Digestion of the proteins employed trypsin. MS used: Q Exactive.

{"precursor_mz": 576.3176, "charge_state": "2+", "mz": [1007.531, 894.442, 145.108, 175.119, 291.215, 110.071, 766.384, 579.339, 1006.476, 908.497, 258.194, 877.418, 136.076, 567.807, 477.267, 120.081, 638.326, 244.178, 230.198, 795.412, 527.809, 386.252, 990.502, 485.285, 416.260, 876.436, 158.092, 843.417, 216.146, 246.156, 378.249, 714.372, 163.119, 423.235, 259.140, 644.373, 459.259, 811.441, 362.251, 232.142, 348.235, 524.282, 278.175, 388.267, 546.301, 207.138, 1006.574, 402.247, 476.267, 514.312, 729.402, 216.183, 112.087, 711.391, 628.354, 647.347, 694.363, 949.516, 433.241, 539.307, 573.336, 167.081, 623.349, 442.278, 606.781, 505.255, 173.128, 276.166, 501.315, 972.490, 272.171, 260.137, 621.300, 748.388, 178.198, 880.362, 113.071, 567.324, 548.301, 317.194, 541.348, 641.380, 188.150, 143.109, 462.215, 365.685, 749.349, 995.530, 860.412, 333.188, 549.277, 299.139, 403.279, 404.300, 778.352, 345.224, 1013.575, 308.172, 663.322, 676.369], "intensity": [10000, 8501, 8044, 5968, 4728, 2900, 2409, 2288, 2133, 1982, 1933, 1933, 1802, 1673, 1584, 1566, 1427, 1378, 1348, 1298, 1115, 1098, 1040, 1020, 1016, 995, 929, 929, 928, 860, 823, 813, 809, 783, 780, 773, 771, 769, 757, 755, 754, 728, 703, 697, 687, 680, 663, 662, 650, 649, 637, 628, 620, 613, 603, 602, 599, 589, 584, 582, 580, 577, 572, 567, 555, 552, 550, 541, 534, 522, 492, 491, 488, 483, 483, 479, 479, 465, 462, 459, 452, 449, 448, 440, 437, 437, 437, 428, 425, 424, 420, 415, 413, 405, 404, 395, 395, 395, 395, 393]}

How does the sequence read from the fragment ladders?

The neutral mass of the precursor (m/z 576.3176, 2+) is 1150.621 Da.

Series: y; read from: C-terminus; start: water plus a proton (19.018):
y1 175.119: +156.101 = R
y2 276.166: +101.047 = T
y3 423.235: +147.069 = F
y4 524.282: +101.047 = T
y5 638.326: +114.044 = N
y6 766.384: +128.058 = Q
y7 894.442: +128.058 = Q
Whole peptide (MH+) minus the last y ion: 257.19 = L/I with the terminal +144.10

b ladder, read from the N-terminal end, beginning with a proton (1.007):
b1 258.194: +257.187 = L/I with the terminal +144.10
b2 386.252: +128.058 = Q
b3 514.312: +128.060 = Q
b4 628.354: +114.042 = N
b5 729.402: +101.048 = T
Subtracting water and the last b ion from MH+: 404.22 = residues left unassigned

So the match is [iTRAQ4plex]-IQQNTFTR, and its mass works out to 1150.622 Da. The mass differences alone cannot distinguish L from I.

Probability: 99%
Ion assignments: 175.119: y1 +R, 276.166: y2 +T, 423.235: y3 +F, 524.282: y4 +T, 638.326: y5 +N, 766.384: y6 +Q, 894.442: y7 +Q, 258.194: b1 +[iTRAQ4plex]-I, 386.252: b2 +Q, 514.312: b3 +Q, 628.354: b4 +N, 729.402: b5 +T, 158.092: y1-NH3, 259.140: y2-NH3, 621.300: y5-NH3, 876.436: y7-H2O, 877.418: y7-NH3, 711.391: b5-H2O, 230.198: a1, 567.807: prec-NH3++, 112.087: imm(R-NH3), 120.081: imm(F), 145.108: cleaved tag